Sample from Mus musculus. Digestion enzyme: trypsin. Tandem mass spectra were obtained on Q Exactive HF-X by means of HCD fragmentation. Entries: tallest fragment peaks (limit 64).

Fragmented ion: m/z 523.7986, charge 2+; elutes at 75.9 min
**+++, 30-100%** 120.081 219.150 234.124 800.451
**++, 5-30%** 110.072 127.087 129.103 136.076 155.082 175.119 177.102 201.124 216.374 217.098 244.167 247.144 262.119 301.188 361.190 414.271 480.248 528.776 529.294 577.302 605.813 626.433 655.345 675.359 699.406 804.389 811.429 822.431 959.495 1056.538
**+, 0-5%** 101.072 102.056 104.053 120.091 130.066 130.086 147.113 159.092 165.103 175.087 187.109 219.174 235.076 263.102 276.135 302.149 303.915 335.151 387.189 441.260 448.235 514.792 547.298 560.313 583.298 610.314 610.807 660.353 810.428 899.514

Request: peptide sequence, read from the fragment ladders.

Since the precursor at m/z 523.7986 has charge 2+, its neutral mass is 1045.583 Da.

y series, read from the C-terminus, starting from water plus a proton (19.018):
y1 147.113: +128.095 = K
y2 244.167: +97.054 = P
y3 301.188: +57.021 = G
y4 414.271: +113.083 = L/I
y5 529.294: +115.023 = D
y7 699.406: +170.112 = a gap that may be A + V, or G + L/I (this step gives no order)
y8 800.451: +101.045 = T
y9 899.514: +99.063 = V
Last y ion to MH+: 147.08 = F

Together the steps give FVT[170.112]DLGPK, with each open stretch written as its mass. L is written for L/I.

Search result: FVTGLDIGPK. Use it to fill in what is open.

GL accounts for the 170.112 gap (calc. 170.106).
Calculated mass 1045.581 Da; observed 1045.583 Da.

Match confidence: near certain, 99%
Identified fragments: imm(F) 120.081, internal GP-28 127.087, y1-18 129.103, y1-17 130.086, y1 147.113, internal GP 155.082, internal VT 201.124, a2 219.150, y2 244.167, b2 247.144, y3 301.188, internal TGLD 387.189, y4 414.271, y9-18^2+ 441.260, p-18^2+ 514.792, y5 529.294, y7 699.406, y8 800.451, y9 899.514
Another precursor seems to contribute: NFVGPPHFQVIC(+57.02)R, 3+, precursor 524.27. Ions: y1 175.119, b2 262.119, y2 335.151, b3 361.190, y3 448.235, y4 547.298, y5 675.359, y6 822.431, y8 1056.538